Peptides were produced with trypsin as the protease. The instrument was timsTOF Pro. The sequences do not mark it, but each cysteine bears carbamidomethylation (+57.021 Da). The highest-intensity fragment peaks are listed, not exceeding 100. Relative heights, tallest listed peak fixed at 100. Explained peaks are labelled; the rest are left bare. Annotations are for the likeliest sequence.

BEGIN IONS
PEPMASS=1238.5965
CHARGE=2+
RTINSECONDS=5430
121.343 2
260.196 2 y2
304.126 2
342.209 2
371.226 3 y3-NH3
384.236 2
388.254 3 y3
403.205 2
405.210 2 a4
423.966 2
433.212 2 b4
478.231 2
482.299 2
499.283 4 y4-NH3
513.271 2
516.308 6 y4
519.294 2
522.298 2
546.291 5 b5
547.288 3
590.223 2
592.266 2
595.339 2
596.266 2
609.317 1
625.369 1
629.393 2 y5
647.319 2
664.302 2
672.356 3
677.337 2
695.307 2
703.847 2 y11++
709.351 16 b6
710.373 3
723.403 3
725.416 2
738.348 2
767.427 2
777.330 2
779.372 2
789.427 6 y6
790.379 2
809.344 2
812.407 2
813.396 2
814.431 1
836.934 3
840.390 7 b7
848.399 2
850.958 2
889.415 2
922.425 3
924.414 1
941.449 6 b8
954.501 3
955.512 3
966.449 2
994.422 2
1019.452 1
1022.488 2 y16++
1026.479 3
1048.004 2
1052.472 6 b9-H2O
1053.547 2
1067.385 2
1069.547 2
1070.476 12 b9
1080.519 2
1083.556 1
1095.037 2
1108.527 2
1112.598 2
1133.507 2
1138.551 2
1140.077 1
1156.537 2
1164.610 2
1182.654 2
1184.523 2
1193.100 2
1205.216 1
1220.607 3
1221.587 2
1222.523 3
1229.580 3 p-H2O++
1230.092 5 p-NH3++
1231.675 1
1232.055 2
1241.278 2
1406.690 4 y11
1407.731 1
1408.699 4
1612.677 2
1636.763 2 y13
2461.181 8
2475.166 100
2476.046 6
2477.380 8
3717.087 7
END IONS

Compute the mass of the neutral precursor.
Evaluating 2 × (m/z − 1.00728) gives 2475.178 Da.

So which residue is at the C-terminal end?
Lysine [K].

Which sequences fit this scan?
GFEVLYMTEPIDEYCIQQLK (99%)